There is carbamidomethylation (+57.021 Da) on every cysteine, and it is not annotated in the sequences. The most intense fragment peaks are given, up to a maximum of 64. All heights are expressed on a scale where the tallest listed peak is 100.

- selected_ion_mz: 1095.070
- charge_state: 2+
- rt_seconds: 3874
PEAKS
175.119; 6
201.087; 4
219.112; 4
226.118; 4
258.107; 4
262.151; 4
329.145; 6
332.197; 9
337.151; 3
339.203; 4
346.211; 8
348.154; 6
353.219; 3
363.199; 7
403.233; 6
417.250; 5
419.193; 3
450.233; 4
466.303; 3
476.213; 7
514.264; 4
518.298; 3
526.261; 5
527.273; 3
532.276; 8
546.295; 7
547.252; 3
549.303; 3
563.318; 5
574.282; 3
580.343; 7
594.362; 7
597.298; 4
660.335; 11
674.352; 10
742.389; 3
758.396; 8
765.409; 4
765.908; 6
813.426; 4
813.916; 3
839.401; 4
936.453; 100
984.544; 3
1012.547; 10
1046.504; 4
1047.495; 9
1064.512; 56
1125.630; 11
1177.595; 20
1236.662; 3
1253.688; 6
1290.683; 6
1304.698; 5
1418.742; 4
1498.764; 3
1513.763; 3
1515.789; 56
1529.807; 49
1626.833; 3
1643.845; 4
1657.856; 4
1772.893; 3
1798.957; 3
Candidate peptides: no peptide assigned
Observed mass: 2188.125 Da

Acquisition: The sample under study is from Synechocystis sp. PCC 6803 substr. GT-S. Phycobilisome core was cross-linked with BS3-H12/D12 (10-, 50- or 100-fold excess), quenched with Tris, desalted and acetone precipitated. It was reduced with TCEP, alkylated with iodoacetamide and digested with Lys-C and trypsin, then analysed by LC-MS/MS on a Q Exactive HF. Sample details: treatment: BS3 chemical cross-linking. The protein sample was treated with trypsin for digestion. Data acquired on Q Exactive HF.